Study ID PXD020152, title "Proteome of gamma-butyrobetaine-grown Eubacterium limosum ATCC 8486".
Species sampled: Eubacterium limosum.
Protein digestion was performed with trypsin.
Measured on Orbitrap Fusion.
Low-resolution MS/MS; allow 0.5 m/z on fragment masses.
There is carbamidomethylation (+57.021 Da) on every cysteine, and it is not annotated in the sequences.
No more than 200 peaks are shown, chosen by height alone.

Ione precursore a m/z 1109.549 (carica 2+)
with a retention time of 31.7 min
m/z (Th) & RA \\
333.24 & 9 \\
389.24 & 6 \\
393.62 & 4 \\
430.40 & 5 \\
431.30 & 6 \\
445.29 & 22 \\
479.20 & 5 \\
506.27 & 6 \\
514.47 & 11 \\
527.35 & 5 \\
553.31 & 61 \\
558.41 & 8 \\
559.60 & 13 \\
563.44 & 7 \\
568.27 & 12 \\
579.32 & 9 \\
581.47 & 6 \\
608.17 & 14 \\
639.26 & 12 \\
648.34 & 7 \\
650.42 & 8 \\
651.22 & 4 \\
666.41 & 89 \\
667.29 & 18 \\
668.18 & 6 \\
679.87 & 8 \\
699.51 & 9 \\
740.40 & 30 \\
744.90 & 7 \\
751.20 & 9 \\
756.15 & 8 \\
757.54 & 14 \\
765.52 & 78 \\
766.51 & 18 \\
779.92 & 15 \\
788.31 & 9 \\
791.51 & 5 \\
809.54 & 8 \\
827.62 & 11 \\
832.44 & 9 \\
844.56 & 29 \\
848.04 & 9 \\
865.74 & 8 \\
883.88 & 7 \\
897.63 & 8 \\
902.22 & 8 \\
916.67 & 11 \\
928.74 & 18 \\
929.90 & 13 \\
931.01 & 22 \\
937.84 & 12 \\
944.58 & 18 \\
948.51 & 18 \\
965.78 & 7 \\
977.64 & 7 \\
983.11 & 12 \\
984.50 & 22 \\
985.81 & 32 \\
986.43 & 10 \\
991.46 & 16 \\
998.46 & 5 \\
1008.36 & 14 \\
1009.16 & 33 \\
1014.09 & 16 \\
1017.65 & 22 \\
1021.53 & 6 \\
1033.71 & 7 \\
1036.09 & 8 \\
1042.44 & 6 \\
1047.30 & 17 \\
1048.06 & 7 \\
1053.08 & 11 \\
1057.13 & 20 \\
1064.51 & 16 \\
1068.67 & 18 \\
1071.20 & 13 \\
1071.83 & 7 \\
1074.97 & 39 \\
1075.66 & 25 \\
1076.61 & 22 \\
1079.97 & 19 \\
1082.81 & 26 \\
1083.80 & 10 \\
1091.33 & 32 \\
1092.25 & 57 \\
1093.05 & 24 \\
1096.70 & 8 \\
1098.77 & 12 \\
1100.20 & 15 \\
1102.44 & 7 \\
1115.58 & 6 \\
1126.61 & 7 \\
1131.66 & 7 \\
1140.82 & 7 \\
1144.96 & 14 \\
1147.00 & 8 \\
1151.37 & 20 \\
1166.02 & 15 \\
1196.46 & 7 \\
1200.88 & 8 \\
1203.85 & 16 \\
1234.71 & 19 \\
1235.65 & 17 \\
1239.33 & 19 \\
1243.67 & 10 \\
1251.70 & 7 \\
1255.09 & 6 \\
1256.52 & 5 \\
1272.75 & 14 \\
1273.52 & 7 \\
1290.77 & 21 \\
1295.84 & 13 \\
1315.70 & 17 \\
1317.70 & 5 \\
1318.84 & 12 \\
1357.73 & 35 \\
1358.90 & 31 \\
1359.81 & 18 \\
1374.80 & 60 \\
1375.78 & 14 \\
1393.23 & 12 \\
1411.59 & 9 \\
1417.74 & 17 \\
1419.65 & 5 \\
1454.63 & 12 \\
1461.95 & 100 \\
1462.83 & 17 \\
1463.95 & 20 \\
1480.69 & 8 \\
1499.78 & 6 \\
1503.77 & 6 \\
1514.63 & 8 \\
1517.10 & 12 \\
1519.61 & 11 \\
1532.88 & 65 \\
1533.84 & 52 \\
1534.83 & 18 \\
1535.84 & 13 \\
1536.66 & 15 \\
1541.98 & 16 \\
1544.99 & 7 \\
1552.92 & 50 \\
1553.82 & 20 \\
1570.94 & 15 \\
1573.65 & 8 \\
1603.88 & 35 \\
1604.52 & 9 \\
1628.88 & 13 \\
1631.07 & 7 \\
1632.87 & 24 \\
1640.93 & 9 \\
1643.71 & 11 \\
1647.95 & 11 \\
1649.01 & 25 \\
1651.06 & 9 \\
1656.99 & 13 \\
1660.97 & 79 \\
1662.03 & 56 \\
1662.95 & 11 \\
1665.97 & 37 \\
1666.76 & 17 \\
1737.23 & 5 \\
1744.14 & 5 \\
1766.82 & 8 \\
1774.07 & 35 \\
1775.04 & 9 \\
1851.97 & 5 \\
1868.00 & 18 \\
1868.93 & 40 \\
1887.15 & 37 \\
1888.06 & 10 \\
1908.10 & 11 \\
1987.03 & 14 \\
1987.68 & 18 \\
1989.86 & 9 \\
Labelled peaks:
m/z 333.24: y3
m/z 553.31: y5
m/z 666.41: y6
m/z 765.52: y7
m/z 928.74: y8
m/z 1075.66: y9
m/z 1203.85: y10
m/z 1317.70: y11
m/z 1374.80: y12
m/z 1461.95: y13
m/z 1532.88: y14
m/z 1603.88: y15
m/z 1660.97: y16
m/z 1774.07: y17
m/z 1888.06: y18
m/z 944.58: y18++
m/z 445.29: b4
m/z 558.41: b5
m/z 757.54: b8
m/z 844.56: b9
m/z 1290.77: b13
m/z 1552.92: b15
m/z 1665.97: b16
m/z 1987.03: b19
m/z 1357.73: y12-NH3
m/z 740.40: b8-NH3
m/z 1126.61: b12-NH3
m/z 1272.75: b13-H2O
m/z 1647.95: b16-H2O
m/z 1649.01: b16-NH3
m/z 1868.00: b18-H2O
m/z 1115.58: a12
m/z 667.29: y6 M+1
m/z 766.51: y7 M+1
m/z 929.90: y8 M+1
m/z 1076.61: y9 M+1
m/z 1358.90: y12-NH3 M+1
m/z 1375.78: y12 M+1
m/z 1462.83: y13 M+1
m/z 1533.84: y14 M+1
m/z 1553.82: b15 M+1
m/z 1662.03: y16 M+1
m/z 1775.04: y17 M+1
Proposed sequence: TTQNIGAASGNQFYVLGYTGR [99%]
Mods: none | Chemical formula: C97H148N28O32 | Cleavages seen: 16 of 20 | Order taken from the database: T1-Q3, G17-Y18, G20-R21